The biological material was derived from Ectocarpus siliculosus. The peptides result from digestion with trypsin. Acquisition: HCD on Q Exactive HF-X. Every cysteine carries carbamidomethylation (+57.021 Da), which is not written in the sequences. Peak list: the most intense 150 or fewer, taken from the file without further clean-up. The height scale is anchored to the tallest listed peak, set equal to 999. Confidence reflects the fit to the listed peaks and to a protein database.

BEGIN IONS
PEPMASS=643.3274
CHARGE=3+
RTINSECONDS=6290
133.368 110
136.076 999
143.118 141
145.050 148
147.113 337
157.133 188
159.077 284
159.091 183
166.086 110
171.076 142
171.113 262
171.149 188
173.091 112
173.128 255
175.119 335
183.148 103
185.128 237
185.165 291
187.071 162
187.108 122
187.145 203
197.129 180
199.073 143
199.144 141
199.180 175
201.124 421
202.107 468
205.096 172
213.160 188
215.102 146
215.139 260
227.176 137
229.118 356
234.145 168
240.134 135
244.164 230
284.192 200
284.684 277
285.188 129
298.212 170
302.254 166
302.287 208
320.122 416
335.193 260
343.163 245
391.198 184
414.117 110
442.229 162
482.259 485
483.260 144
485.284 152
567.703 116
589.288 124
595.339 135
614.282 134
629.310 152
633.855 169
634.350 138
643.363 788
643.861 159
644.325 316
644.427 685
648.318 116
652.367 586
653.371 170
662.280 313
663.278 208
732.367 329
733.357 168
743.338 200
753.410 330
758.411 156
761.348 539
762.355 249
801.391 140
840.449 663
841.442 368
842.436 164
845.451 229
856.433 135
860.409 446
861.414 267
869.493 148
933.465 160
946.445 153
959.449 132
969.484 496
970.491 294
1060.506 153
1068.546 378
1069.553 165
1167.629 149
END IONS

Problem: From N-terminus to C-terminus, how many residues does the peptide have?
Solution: It contains 19 residues.

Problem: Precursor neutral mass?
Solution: Take the m/z, subtract 1.00728, multiply what remains by 3, and you get 1926.960 Da.

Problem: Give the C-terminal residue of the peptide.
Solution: It is lysine (K).

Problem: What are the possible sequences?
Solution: FGDVGADVVVESTGIFTSK (confidence 0.99)

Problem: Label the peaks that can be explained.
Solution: {"840.449": "y8+", "652.367": "y6+", "761.348": "b8+", "969.484": "y9+", "482.259": "y4+", "860.409": "b9+", "320.122": "b3+", "1068.546": "y10+", "147.113": "y1+", "753.410": "y7+", "662.280": "b7+", "970.491": "y9+ iso1", "861.414": "b9+ iso1", "335.193": "y3+", "762.355": "b8+ iso1", "343.163": "internal DVGA", "663.278": "b7+ iso1", "743.338": "b8-H2O+", "205.096": "b2+", "298.212": "internal VVV", "653.371": "y6+ iso1", "633.855": "y12++", "234.145": "y2+", "733.357": "a8+", "1069.553": "y10+ iso1", "1167.629": "y11+", "483.260": "y4+ iso1", "634.350": "y12++ iso1", "595.339": "y5+"}